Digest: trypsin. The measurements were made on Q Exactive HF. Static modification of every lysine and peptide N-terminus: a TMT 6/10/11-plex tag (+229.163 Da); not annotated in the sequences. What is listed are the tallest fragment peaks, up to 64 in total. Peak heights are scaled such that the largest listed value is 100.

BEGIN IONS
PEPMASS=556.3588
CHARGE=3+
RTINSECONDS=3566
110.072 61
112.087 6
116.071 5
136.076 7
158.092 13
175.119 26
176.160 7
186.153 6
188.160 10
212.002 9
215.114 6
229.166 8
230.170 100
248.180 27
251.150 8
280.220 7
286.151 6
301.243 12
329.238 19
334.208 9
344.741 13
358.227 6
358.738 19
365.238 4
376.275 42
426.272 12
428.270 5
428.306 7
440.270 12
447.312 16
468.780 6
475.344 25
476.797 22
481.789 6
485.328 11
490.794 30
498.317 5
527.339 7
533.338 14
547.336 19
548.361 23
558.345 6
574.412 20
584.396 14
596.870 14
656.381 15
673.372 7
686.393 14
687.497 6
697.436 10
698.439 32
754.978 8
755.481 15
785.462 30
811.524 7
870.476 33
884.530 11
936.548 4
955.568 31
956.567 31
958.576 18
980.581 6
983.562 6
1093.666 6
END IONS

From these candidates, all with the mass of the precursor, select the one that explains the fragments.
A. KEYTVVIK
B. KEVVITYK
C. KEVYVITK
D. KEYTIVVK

It's D: KEYTIVVK. For the b and y ions, the match counts are 6 for A, 2 for B, 2 for C and 11 for D.

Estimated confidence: 0.99
Fragment matches: 230.170 -> intact tag, 376.275 -> y1, 490.794 -> b4^2, 475.344 -> y2, 574.412 -> y3, 547.336 -> b5^2, 358.738 -> b2^2, 596.870 -> b6^2, 440.270 -> b3^2, 136.076 -> imm. Y, 481.789 -> b4-18^2, 687.497 -> y4, 980.581 -> b4, 1093.666 -> b5
Likely also present: VVGVNIAGR/2 at m/z 557.35, with 175.119 -> y1, 428.306 -> b2, 485.328 -> b3, 584.396 -> b4, 686.393 -> y7, 698.439 -> b5, 785.462 -> y8, 811.524 -> b6